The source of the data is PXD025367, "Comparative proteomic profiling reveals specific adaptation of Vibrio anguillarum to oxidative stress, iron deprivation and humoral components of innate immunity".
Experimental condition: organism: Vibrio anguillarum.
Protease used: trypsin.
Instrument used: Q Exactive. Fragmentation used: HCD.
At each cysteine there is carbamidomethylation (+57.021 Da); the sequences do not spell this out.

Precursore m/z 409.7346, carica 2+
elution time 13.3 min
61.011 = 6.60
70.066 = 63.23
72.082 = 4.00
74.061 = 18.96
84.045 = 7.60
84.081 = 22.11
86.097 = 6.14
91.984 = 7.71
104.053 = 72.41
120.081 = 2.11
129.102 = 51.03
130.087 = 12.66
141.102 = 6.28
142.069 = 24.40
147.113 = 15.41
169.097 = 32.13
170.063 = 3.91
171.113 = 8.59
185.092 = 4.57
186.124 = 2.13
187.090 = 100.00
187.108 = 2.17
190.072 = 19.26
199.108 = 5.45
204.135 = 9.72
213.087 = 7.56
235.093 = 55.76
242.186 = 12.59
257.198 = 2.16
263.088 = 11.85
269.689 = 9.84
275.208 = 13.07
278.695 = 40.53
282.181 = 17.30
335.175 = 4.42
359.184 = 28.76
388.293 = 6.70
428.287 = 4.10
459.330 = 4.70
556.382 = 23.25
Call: MMPALKK
Confidence: 0.99
Modifications: none | Molecular formula: C36H67N9O8S2 | Calculated monoisotopic mass: 817.4554 Da | Explained intensity: 62% | Backbone bonds with an ion: 5 of 6 | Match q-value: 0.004 | Neutral mass: 817.455 Da | Stretches of unproven order: none
Peak labels:
- imm. P, 70.066
- imm. K-NH3, 84.081
- imm. L/I, 86.097
- imm. M, 104.053
- y1-H2O+, 129.102
- y1-NH3+, 130.087
- internal-PA-CO, 141.102
- y1+, 147.113
- internal-PA, 169.097
- a2+, 235.093
- internal-LK, 242.186
- y2-H2O+, 257.198
- b2+, 263.088
- y2+, 275.208
- y5++, 278.695
- internal-PAL, 282.181
- y3+, 388.293
- y4+, 459.330
- y5+, 556.382